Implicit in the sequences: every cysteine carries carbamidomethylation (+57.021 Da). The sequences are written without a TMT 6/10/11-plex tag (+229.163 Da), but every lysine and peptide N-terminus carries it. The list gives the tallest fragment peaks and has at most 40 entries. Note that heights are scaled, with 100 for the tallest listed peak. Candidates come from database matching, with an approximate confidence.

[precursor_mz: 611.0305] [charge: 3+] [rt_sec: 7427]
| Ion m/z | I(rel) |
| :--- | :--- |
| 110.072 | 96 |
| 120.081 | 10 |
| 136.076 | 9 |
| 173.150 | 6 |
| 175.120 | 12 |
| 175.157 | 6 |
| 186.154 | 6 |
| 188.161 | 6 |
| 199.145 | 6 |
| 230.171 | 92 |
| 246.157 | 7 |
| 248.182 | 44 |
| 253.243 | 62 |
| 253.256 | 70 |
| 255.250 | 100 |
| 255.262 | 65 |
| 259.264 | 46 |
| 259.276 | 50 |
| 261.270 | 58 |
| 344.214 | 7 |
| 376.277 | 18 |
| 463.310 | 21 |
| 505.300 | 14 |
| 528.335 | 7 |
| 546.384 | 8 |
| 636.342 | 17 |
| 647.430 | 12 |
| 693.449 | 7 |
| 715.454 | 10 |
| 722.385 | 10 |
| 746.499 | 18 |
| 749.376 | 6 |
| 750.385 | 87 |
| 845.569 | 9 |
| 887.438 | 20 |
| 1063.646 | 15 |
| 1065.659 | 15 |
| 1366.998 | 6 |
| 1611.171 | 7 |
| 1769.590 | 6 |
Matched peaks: 110.072: imm H, 120.081: imm F, 230.171: intact tag, 376.277: y1, 463.310: y2, 505.300: b2, 636.342: b3, 647.430: y4, 722.385: a4, 746.499: y5, 750.385: b4, 845.569: y6, 887.438: b5
Match: QFMNHVVVALSK (confidence 99%)
Mods: only the fixed ones; Molecular formula: C78[13C]8H141N19[15N]2O20S; Precursor error: +5.7 ppm

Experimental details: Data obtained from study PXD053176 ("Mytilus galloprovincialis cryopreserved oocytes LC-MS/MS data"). Origin (species): Mytilus galloprovincialis. Conditions of this sample: material: oocytes; multiplexed conditions: seawater control, DMSO 1.5 M, ethylene glycol 1.5 M, each cryoprotectant with flash freezing or monitored slow freezing; fraction: 8. Enzyme: trypsin. Spectra from LTQ Orbitrap Elite.